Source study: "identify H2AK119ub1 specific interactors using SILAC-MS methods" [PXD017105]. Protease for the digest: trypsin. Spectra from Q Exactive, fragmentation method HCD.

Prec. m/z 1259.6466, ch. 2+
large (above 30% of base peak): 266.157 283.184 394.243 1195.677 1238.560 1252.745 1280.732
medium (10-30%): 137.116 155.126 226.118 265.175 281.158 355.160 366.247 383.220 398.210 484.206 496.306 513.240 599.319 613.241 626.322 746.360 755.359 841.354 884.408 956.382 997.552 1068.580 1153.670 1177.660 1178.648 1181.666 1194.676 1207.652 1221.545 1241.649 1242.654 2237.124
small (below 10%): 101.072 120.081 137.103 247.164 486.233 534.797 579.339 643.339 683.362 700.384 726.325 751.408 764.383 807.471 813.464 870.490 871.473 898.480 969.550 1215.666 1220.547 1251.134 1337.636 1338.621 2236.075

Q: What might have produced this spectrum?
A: R[Label:13C(6)15N(4)]NIPPYFVALVPQEEELDDQK[Label:13C(6)15N(2)]
Conf.: near certain, 99%

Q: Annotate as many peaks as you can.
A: 101.07 [immonium Q]; 120.08 [immonium F]; 137.12 [y1-H2O+]; 155.13 [y1+]; 226.12 [internal-PQ]; 265.18 [y2-H2O+]; 266.16 [y2-NH3+]; 281.16 [b2+]; 283.18 [y2+]; 355.16 [internal-PQE]; 366.25 [a3+]; 394.24 [b3+]; 398.21 [y3+]; 513.24 [y4+]; 613.24 [internal-PQEEE]; 626.32 [y5+]; 726.33 [internal-PQEEEL]; 751.41 [b6+]; 755.36 [y6+]; 884.41 [y7+]; 898.48 [b7+]; 969.55 [a8+]; 997.55 [b8+]; 1068.58 [b9+]; 1153.67 [a10+]; 1181.67 [b10+]; 1220.55 [y10-H2O+]; 1221.55 [y10-NH3+]; 1238.56 [y10+]; 1251.13 [parent-NH3++]; 1252.75 [a11+]; 1280.73 [b11+]; 1337.64 [y11+]

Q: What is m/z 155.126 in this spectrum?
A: The annotation at m/z 155.126 is y1+, which stands for the last residue (K), charge 1+.